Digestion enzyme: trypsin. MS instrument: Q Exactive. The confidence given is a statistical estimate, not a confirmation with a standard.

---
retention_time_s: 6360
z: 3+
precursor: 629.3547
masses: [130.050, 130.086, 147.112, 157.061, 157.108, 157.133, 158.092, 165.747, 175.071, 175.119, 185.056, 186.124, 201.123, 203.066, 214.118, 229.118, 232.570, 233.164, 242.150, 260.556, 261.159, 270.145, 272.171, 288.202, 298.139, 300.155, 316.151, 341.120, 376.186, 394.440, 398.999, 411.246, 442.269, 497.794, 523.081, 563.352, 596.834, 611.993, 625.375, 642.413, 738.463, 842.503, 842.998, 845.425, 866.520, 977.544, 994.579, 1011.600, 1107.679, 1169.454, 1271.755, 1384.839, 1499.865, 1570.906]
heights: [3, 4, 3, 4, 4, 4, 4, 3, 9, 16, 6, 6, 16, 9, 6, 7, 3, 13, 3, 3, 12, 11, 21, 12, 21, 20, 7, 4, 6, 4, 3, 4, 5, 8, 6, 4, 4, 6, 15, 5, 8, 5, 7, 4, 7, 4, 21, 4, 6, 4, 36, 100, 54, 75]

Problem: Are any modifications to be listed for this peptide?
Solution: Nope.

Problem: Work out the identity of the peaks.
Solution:
ion	m/z
y1+ +R	175.119
y2+ +P	272.171
y8+	1011.600
y10+ +FL	1271.755
y11+ +I	1384.839
y12+ +D	1499.865
y13+ +A	1570.906
y14++ +I	842.503
b2+ +DS	203.066
b3+ +I	316.151
y1-H2O+	157.108
y1-NH3+	158.092
y3-NH3+	411.246
y5-NH3+	625.375
y6-NH3+	738.463
y7-NH3+	866.520
y8-NH3+	994.579
y8-NH3++	497.794
b2-H2O+	185.056
b3-H2O+	298.139
a2+	175.071
SI internal	201.123
DI internal	229.118
IF-CO internal	233.164
LQ internal	242.150
IF internal	261.159
IAD internal	300.155
DIF internal	376.186
y14++ isotope	842.998

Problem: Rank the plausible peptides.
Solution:
  DSIADIFLQQILTRPR 99%

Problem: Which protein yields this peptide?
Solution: Isocitrate dehydrogenase [NADP] (icd, A0A0B6AZU0), residues 283 to 298.